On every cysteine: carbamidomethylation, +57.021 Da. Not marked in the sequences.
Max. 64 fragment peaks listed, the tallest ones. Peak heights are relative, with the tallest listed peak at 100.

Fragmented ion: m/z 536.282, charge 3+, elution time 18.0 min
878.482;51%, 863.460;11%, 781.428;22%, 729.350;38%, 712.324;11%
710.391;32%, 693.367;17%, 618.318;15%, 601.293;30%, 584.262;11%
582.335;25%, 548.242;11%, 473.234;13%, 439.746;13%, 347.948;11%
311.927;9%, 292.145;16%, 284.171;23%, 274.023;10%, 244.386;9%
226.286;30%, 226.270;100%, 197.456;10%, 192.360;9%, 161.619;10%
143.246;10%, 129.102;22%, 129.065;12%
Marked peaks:
* 129.102 = y1-H2O
* 284.171 = y2
* 292.145 = b5-H2O++
* 439.746 = y8++
* 473.234 = b4
* 582.335 = y5
* 584.262 = b5-NH3
* 601.293 = b5
* 693.367 = y6-NH3
* 710.391 = y6
* 712.324 = b6-NH3
* 729.350 = b6
* 781.428 = y7
* 878.482 = y8
Peptide call: KQESQQPAQAQVHK - confident
PTMs: none; Formula: C67H111N23O23; Calculated mass: 1605.8223 Da; Share of listed intensity explained: 56%; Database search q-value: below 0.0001; Source protein: Uncharacterized protein (CHLRE_09g405701v5, A0A2K3DF94); Residues: 540-553; Species: Chlamydomonas reinhardtii; Neutral mass: 1605.824 Da

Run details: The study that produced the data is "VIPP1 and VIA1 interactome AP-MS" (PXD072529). Species listed for the study: Synechocystis sp. PCC 6803 and Chlamydomonas reinhardtii. Recorded for this sample: extract: co-immunoprecipitation eluate, in-gel trypsin digest. Digestion: trypsin. Frag. method: HCD.